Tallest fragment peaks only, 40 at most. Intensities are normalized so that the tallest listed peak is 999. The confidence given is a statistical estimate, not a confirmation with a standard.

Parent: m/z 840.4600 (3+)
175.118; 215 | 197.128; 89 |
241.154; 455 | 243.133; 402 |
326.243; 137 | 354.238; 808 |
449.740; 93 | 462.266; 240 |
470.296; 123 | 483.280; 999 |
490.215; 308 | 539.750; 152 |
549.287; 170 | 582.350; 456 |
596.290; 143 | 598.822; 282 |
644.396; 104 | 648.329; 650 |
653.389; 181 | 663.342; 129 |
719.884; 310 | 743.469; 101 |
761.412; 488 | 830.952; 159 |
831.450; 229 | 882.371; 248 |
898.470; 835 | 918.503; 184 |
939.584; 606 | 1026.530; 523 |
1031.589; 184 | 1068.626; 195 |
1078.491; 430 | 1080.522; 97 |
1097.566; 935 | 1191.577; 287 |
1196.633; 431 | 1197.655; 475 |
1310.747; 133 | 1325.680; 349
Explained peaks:
175.118 → y1 +R
462.266 → y4 +STV
648.329 → y6 +GE
761.412 → y7 +L
898.470 → y8 +H
449.740 → y8^2
1026.530 → y9 +Q
1097.566 → y10 +A
549.287 → y10^2
1196.633 → y11 +V
598.822 → y11^2
1325.680 → y12 +E
663.342 → y12^2
719.884 → y13^2 +L
243.133 → internal-LE
326.243 → internal-LVL
Plausible peptides:
#1 (+42.01)-VQGRETRLVLEVAQHLGESTVR (confidence 90%)
Molecular formula: C107H183N35O35
Theoretical neutral mass: 2518.3616 Da
Measured neutral mass: 2518.358 Da
Order not fixed by the main ion series: V1-V9, G17-E18, S19-V21

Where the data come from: The sample under study is from Homo sapiens. Conditions of this sample: material: colon mucosal biopsy (sigmoid colon); clinical group: healthy; treatment: formalin-fixed paraffin-embedded; time: 30 min at room temperature before stabilization; method: label-free nanoLC-MS/MS, Q Exactive Plus, positive HCD. Fragmentation method: HCD.